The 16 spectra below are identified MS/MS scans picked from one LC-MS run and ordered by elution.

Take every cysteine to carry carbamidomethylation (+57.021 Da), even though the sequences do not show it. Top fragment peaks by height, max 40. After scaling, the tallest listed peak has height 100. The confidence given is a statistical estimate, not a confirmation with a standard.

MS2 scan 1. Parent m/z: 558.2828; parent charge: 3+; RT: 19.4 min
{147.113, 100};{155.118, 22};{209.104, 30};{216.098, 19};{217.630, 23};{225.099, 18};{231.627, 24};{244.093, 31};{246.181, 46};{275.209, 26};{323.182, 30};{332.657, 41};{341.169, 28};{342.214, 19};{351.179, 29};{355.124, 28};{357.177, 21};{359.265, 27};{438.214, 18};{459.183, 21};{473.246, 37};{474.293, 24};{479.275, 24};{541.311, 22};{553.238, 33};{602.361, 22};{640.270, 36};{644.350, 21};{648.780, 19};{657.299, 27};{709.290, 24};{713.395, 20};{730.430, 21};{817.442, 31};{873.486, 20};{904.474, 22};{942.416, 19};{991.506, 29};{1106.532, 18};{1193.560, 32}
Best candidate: KAAAHSDSSSQQDLVK as its M+1 isotope [confident]
Mods: none; Organism: Equus caballus; Residues whose order the peaks leave open: K1-A4, S10-Q12
Fragment matches: 147.113: y1, 209.104: int AH, 216.098: int SQ, 225.099: int HS, 231.627: b5-NH3++, 244.093: int QD, 246.181: y2, 332.657: b7-NH3++, 341.169: b7++, 342.214: b4, 351.179: int AAAH, 357.177: int QDL, 359.265: y3, 459.183: int SQQD, 474.293: y4, 479.275: b5, 648.780: b13-NH3++, 817.442: y7, 904.474: y8, 991.506: y9, 1106.532: y10, 1193.560: y11

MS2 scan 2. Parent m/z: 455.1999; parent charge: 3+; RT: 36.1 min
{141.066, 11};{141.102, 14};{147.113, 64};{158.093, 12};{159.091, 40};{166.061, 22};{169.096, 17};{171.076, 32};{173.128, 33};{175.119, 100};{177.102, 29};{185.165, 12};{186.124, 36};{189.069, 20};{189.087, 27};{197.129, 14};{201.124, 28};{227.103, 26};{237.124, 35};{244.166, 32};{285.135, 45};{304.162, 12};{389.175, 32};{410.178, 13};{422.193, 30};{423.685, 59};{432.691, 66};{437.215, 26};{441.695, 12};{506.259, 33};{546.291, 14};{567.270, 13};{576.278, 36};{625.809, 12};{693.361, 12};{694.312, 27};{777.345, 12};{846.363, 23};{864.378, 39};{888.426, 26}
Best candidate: FHHGTNTSMGGFA [probable]
Mods: none; Organism: Equus caballus; Specificity: one end was not made by the enzyme; Residues whose order the peaks leave open: F1-H2, G4-N6, T7-S8, M9-G11, F12-A13
Fragment matches: 237.124: y2, 285.135: b2, 389.175: b7-H2O++, 410.178: int HGTN, 422.193: b3, 432.691: b8-H2O++, 441.695: b8++, 694.312: b6, 777.345: b7-H2O, 864.378: b8-H2O

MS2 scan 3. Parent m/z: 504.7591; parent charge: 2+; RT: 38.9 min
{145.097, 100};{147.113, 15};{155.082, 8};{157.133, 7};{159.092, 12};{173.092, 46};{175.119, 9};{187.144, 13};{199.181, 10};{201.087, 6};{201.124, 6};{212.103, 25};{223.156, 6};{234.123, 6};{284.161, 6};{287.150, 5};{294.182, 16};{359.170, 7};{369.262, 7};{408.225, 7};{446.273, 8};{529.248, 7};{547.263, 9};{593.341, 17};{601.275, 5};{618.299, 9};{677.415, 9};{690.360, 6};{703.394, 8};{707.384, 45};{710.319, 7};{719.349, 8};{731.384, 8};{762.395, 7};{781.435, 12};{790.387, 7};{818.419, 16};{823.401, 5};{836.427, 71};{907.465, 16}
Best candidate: TAENFRALS [confident]
Mods: none; Organism: Equus caballus; Specificity: one end was not made by the enzyme; Residues whose order the peaks leave open: L8-S9
Fragment matches: 145.097: a2, 155.082: b2-H2O, 173.092: b2, 201.087: int AE, 201.124: y2-H2O, 446.273: y4, 547.263: int ENFR, 593.341: y5, 690.360: y6-NH3, 707.384: y6, 719.349: b6, 762.395: a7, 790.387: b7, 818.419: y7-H2O, 836.427: y7, 907.465: y8

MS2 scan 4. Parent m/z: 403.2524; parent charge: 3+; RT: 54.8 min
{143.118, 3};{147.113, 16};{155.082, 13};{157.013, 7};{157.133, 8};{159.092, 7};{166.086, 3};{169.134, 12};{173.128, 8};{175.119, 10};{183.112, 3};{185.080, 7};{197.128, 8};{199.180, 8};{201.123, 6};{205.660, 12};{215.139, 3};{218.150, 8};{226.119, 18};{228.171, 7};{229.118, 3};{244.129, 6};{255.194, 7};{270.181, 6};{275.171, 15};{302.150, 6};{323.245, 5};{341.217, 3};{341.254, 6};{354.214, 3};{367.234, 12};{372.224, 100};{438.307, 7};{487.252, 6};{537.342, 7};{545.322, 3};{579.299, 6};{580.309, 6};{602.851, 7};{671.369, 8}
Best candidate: VKLPVALDPGAK [confident]
Mods: none; Organism: Equus caballus; Specificity: one end was not made by the enzyme; Residues whose order the peaks leave open: V1-K2, A6-L7
Fragment matches: 147.113: y1, 155.082: int PG, 169.134: int PV-CO, 197.128: int PV, 201.123: y2-NH3, 218.150: y2, 226.119: int PGA, 228.171: b2, 229.118: int LD, 244.129: y5++, 275.171: y3, 323.245: b3-H2O, 341.254: b3, 354.214: y4-H2O, 372.224: y4, 438.307: b4, 487.252: y5, 671.369: y7

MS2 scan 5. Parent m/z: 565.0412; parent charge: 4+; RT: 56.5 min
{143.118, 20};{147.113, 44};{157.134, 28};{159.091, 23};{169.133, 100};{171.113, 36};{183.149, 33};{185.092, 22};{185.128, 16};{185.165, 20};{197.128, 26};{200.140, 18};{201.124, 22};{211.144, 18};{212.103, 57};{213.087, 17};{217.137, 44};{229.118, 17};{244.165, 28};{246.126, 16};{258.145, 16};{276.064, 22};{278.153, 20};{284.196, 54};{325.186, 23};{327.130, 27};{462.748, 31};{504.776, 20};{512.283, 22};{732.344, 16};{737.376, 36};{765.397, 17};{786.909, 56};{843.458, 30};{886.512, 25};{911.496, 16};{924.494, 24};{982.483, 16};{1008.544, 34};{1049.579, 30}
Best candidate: IMDPNIVGTEHYEVARGVQK as its M+1 isotope [probable]
Mods: none; Residues whose order the peaks leave open: I1-N5, G8-H11, E13-Q19
Fragment matches: 147.113: y1, 217.137: a2, 258.145: y2-NH3, 325.186: int PNI, 327.130: int DPN, 737.376: y13++, 765.397: b7-H2O, 786.909: y14++, 843.458: y15++, 886.512: y8, 982.483: b18-H2O++, 1049.579: y9

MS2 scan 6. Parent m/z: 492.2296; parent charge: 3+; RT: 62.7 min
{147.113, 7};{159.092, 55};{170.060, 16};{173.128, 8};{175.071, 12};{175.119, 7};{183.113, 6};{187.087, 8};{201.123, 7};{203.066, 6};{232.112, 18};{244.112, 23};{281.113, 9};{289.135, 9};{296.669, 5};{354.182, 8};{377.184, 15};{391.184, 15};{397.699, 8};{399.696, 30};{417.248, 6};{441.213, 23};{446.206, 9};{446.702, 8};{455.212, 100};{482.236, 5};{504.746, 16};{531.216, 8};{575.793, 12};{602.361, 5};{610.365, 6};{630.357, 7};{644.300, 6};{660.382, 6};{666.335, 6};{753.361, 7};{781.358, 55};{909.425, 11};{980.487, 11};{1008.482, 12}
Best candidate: DSDGRIHQVWFD [confident]
Mods: none; Organism: Equus caballus; Specificity: one end was not made by the enzyme; Residues whose order the peaks leave open: D1-S2, D3-R5, F11-D12
Fragment matches: 159.092: imm(W), 175.071: a2, 203.066: b2, 281.113: y2, 391.184: b7++, 446.206: b8-H2O++, 446.702: b8-NH3++, 455.212: b8++, 504.746: b9++, 531.216: b5, 644.300: b6, 753.361: a7, 781.358: b7, 909.425: b8, 980.487: a9, 1008.482: b9

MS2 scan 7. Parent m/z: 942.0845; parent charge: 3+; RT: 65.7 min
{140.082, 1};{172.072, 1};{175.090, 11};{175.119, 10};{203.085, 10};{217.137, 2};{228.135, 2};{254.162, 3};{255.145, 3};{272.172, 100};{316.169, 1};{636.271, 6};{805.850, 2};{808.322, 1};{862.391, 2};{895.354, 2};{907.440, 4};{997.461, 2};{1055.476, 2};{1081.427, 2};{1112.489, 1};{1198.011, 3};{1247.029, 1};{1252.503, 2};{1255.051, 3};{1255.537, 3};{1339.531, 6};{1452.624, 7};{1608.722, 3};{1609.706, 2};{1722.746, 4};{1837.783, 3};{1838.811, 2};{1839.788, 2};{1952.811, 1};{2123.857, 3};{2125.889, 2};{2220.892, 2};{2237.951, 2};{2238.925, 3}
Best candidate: AMINGNDDNGVISGNWSGDYSGGRDPR [probable]
Mods: none; Organism: Equus caballus; Specificity: one end was not made by the enzyme; Residues whose order the peaks leave open: A1-M2, G5-N6, N9-V11, S13-D19, Y20-D25
Fragment matches: 172.072: int NG, 175.090: a2, 175.119: y1, 203.085: b2, 228.135: int IN, 254.162: y2-H2O, 255.145: y2-NH3, 272.172: y2, 316.169: b3, 805.850: y15++, 862.391: y16++, 907.440: y8, 997.461: y19++, 1112.489: y21++, 1198.011: y23++, 1255.051: y24++

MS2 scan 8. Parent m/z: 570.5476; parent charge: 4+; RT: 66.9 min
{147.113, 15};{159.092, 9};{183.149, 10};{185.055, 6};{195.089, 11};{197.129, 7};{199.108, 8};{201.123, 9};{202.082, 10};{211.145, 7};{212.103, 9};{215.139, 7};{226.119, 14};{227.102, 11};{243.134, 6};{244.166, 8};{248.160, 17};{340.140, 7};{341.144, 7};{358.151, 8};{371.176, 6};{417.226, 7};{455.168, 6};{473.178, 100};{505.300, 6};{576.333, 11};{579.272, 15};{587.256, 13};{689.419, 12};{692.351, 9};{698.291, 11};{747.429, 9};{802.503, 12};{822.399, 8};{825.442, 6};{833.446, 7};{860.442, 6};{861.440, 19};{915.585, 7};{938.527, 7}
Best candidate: HGYDPQSPLCAHIILAGTVTK as its M+1 isotope [confident]
Mods: only the fixed ones; Organism: Equus caballus; Residues whose order the peaks leave open: H1-G2, P5-Q6, P8-H12, G17-V19
Fragment matches: 147.113: y1, 183.149: int PL-CO, 195.089: b2, 201.123: int TV, 211.145: int PL, 226.119: int PQ, 248.160: y2, 340.140: b3-H2O, 341.144: int DPQ, 358.151: b3, 371.176: int PLC, 455.168: b4-H2O, 473.178: b4, 505.300: y5, 576.333: y6, 579.272: int PLCAH, 689.419: y7, 692.351: int PLCAHI, 698.291: b6, 747.429: y14++, 802.503: y8, 915.585: y9

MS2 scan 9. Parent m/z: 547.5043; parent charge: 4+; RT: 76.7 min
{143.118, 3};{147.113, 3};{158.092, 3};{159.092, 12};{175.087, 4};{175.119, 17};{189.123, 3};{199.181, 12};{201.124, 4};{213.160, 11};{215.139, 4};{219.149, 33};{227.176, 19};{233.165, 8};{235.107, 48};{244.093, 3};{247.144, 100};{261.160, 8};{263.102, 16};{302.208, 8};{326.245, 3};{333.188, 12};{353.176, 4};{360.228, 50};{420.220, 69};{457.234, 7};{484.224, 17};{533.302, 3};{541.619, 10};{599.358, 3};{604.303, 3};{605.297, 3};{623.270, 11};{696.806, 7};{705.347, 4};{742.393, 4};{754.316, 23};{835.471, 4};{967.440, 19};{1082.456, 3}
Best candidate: DFYDPARHNEFDFISGTR [probable]
Mods: none; Organism: Equus caballus; Specificity: one end was not made by the enzyme; Residues whose order the peaks leave open: D1-F2, Y3-E10, G16-T17
Fragment matches: 158.092: y1-NH3, 175.119: y1, 235.107: a2, 263.102: b2, 333.188: y3, 420.220: y4, 533.302: y5, 623.270: b10++, 696.806: b11++, 705.347: int PARHNE, 754.316: b12++

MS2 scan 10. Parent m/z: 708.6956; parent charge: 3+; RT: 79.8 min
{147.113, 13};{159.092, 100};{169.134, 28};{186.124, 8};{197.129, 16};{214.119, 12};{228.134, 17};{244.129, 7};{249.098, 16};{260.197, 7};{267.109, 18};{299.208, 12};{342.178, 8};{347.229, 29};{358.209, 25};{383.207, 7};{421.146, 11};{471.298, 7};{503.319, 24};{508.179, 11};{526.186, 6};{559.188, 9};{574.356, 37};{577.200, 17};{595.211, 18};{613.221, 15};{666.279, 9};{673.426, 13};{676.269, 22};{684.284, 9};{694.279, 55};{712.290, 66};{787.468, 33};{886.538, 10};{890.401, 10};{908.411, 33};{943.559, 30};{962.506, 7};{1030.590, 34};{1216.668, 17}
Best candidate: EHGDSSVPVWSGVNVAGVSLK [confident]
Mods: none; Specificity: one end was not made by the enzyme; Residues whose order the peaks leave open: E1-H2, G3-S5, P8-V9, G17-V18
Fragment matches: 147.113: y1, 159.092: imm(W), 169.134: int VP-CO, 186.124: int VN-CO, 197.129: int VP, 214.119: int VN, 228.134: int VAG, 244.129: int SGV, 249.098: b2-H2O, 260.197: y2, 267.109: b2, 342.178: int NVAG, 347.229: y3, 383.207: int PVW, 421.146: b4-H2O, 503.319: y5, 508.179: b5-H2O, 526.186: b5, 574.356: y6, 595.211: b6-H2O, 613.221: b6, 673.426: y7, 694.279: b7-H2O, 712.290: b7, 787.468: y8, 886.538: y9, 890.401: b9-H2O, 908.411: b9, 943.559: y10, 1030.590: y11, 1216.668: y12

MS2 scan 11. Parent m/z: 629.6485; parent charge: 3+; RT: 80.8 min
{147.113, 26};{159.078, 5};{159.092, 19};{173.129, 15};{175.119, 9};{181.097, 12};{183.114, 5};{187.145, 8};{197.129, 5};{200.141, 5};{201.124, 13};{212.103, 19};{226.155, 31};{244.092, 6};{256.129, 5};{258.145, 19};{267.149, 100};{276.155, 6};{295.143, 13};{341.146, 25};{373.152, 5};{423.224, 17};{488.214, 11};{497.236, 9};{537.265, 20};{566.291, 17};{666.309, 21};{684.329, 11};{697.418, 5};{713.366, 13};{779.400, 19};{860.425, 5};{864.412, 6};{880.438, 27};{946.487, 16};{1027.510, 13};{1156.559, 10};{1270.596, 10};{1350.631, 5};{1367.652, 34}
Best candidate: FFPKPNEFTLENFEK [confident]
Mods: none; Organism: Equus caballus; Specificity: one end was not made by the enzyme; Residues whose order the peaks leave open: P3-K4
Fragment matches: 147.113: y1, 212.103: int PN, 226.155: int PK, 244.092: int NE, 258.145: y2-H2O, 267.149: a2, 276.155: y2, 295.143: b2, 341.146: int PNE, 423.224: y3, 488.214: int PNEF, 537.265: y4, 566.291: int PKPNE, 666.309: y5, 684.329: y11++, 713.366: b6-H2O, 779.400: y6, 860.425: b7, 880.438: y7, 1027.510: y8, 1156.559: y9, 1270.596: y10, 1350.631: y11-NH3, 1367.652: y11

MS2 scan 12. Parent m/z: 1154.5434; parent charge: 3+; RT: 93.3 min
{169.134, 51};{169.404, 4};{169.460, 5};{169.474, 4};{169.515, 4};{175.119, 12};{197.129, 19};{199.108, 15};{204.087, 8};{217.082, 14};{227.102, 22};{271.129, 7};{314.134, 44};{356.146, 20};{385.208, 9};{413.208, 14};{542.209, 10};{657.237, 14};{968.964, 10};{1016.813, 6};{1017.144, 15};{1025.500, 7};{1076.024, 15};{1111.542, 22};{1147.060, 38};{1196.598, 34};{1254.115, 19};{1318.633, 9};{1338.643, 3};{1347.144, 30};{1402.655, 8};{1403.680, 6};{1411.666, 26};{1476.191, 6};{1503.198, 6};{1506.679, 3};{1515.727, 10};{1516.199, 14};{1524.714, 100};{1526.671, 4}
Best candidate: TDPVPEEGEDVAATISTTETLSEEEQEELRR as its M+1 isotope [confident]
Mods: none; Residues whose order the peaks leave open: T1-D2, S16-R30
Fragment matches: 169.134: int PV-CO, 175.119: y1, 197.129: int PV, 199.108: int PE-CO, 217.082: b2, 227.102: int PE, 314.134: b3, 356.146: int PEE, 385.208: a4, 413.208: b4, 542.209: int PEEGE, 657.237: int PEEGED, 968.964: y16++, 1025.500: y17++, 1076.024: y18++, 1111.542: y19++, 1147.060: y20++, 1196.598: y21++, 1254.115: y22++, 1318.633: y23++, 1338.643: y24-NH3++, 1347.144: y24++, 1402.655: y25-H2O++, 1411.666: y25++, 1476.191: y26++, 1506.679: b15-H2O, 1515.727: y27-H2O++, 1516.199: y27-NH3++, 1524.714: b15

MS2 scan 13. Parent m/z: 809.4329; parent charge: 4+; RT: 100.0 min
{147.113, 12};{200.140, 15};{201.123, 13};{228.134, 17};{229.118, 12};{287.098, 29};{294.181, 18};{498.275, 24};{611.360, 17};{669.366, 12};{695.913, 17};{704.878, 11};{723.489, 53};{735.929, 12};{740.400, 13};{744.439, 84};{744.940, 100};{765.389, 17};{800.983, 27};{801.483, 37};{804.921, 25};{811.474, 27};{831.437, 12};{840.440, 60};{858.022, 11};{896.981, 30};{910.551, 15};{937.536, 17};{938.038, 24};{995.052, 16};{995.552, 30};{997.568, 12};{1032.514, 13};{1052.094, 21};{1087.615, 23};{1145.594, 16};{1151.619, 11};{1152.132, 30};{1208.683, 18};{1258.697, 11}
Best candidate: KRTGPAATTLPDGAAAEALVESSEVTVIGFFK as its M+1 isotope [probable]
Mods: none; Organism: Equus caballus; Residues whose order the peaks leave open: K1-A6, T8-L10, P11-A14, V20-E24, T26-I28, G29-F30
Fragment matches: 147.113: y1, 228.134: b7+++, 294.181: y2, 498.275: y4, 611.360: b6, 669.366: b14++, 704.878: b15++, 740.400: b16++, 804.921: b17++, 811.474: y7, 831.437: b18-H2O++, 840.440: b18++, 896.981: b19++, 910.551: y8, 997.568: b10

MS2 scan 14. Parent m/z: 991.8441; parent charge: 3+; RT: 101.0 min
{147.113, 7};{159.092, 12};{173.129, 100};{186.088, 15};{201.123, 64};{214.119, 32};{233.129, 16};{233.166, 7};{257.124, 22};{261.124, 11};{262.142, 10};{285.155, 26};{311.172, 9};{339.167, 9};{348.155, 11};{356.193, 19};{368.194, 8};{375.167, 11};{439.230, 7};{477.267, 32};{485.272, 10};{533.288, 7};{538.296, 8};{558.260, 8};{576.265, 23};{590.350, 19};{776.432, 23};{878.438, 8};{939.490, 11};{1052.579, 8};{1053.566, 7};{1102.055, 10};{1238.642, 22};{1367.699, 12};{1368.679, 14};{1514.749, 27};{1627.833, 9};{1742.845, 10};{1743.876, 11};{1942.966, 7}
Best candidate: TVVNAAVNPYSLDIFEGELYWISKDK as its M+2 isotope [confident]
Mods: none; Organism: Equus caballus; Residues whose order the peaks leave open: T1-V2, V3-A5, A6-N8, P9-Y10, S11-L12, G17-E18, S23-K24
Fragment matches: 147.113: y1, 159.092: imm(W), 173.129: a2, 186.088: int NA, 201.123: b2, 214.119: int VN, 233.129: int PY-CO, 257.124: int NAA, 261.124: int PY, 262.142: y2, 285.155: int VNA, 311.172: int VNP, 348.155: int PYS, 356.193: int VNAA, 375.167: int NPY, 477.267: y4, 485.272: b5, 538.296: b6-H2O, 576.265: int PYSLD, 590.350: y5, 776.432: y6, 939.490: y7, 1052.579: y8, 1102.055: y18++, 1238.642: y10, 1367.699: y11, 1514.749: y12, 1627.833: y13, 1742.845: y14, 1942.966: y16

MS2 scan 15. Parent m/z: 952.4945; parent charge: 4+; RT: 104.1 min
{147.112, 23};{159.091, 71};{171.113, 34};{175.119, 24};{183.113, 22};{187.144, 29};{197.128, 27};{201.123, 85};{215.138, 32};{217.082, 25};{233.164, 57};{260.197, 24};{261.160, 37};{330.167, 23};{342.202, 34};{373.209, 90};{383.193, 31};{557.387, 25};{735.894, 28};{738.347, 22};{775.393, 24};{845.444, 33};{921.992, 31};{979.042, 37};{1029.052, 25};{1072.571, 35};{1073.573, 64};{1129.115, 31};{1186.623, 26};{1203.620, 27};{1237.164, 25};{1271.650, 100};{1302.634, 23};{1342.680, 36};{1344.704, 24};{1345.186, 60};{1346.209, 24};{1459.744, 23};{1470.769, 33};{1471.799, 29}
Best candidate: LGSAADFLLDISETDLSTLTASIKAPSGRDEPCLLK as its M+2 isotope [probable]
Mods: only the fixed ones; Organism: Equus caballus; Residues whose order the peaks leave open: L1-G2, S3-L8, L9-I11, T18-L19, T20-I23, P26-C33
Fragment matches: 147.112: y1, 171.113: b2, 183.113: int IS-H2O, 187.144: y3++, 197.128: int TL-H2O, 201.123: int IS, 215.138: int TL, 217.082: int SE, 233.164: int FL-CO, 260.197: y2, 261.160: int FL, 330.167: int ISE, 342.202: int LLD, 373.209: int LTAS, 735.894: y13++, 775.393: b8, 921.992: y17++, 1029.052: y19++, 1072.571: y20++, 1129.115: y21++, 1186.623: y22++, 1203.620: b12, 1237.164: y23++, 1271.650: y11, 1342.680: y12, 1345.186: y25++, 1470.769: y13

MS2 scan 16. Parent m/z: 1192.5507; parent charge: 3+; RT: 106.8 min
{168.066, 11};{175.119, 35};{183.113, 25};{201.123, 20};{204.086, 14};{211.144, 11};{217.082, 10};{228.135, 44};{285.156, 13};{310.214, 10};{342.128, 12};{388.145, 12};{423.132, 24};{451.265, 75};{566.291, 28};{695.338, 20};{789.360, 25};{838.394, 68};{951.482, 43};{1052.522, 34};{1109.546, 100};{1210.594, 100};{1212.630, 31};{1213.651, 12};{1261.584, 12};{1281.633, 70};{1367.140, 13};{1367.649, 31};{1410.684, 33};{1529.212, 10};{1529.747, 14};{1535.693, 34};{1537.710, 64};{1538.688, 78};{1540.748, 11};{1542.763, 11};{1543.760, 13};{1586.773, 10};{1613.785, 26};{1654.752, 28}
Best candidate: LNGTDPEDVIRNAFACFDEEASGFIHEDHLR as its M+1 isotope [probable]
Mods: only the fixed ones; Residues whose order the peaks leave open: L1-N2, T4-D5, P6-D8, V9-R11, N12-F14, C16-F17, D18-E19, A21-L30
Fragment matches: 175.119: y1, 228.135: b2, 285.156: b3, 342.128: int DPE, 388.145: int NGTD, 423.132: int CFD, 789.360: y6-NH3, 1210.594: b11, 1281.633: y11, 1367.140: y23++, 1367.649: y23++ M+1, 1410.684: y12, 1529.212: y26-NH3++, 1537.710: y26++, 1542.763: b14, 1543.760: b14 M+1, 1613.785: b15, 1654.752: y14

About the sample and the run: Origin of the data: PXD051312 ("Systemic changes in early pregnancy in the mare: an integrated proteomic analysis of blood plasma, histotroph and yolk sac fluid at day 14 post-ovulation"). The specimen is from Equus caballus. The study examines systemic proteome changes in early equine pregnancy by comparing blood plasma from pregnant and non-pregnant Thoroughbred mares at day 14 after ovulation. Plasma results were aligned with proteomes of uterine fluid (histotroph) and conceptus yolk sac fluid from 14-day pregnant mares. Proteins were digested with trypsin. Fragment ions were generated by HCD.